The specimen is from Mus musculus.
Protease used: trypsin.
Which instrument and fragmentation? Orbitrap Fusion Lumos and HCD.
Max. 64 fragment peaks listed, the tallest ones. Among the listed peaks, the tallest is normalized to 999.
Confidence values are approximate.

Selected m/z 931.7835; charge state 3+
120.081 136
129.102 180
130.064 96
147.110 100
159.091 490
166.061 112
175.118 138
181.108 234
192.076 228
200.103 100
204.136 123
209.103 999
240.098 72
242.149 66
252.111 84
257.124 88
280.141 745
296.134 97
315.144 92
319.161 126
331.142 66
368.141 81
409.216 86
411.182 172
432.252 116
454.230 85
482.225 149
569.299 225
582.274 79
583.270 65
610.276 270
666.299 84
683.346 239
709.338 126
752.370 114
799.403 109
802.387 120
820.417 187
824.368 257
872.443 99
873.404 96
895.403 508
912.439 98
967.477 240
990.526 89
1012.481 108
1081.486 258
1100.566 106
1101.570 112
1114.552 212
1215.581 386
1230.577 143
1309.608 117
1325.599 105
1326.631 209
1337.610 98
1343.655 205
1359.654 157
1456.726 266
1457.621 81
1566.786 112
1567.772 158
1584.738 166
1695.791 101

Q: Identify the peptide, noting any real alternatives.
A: AHAMAQVDAWQQLQTFFHNHLDGK
Certainty: 0.99
Not ruled out: nothing close

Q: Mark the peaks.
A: 120.081 = imm(F), 129.102 = y1-H2O, 147.110 = y1, 159.091 = imm(W), 181.108 = a2, 200.103 = internal AQ, 204.136 = y2, 209.103 = b2, 242.149 = internal QL, 252.111 = internal HN, 257.124 = internal QQ, 280.141 = b3, 315.144 = internal WQ, 319.161 = y3, 331.142 = internal MAQ, 411.182 = b4, 432.252 = y4, 482.225 = b5, 569.299 = y5, 610.276 = b6, 683.346 = y6, 709.338 = b7, 802.387 = y7-H2O, 820.417 = y7, 824.368 = b8, 895.403 = b9, 967.477 = y8, 1081.486 = b10, 1114.552 = y9, 1215.581 = y10, 1309.608 = a12, 1326.631 = y11-NH3, 1337.610 = b12, 1343.655 = y11, 1456.726 = y12, 1566.786 = y13-H2O, 1567.772 = y13-NH3, 1695.791 = y14-NH3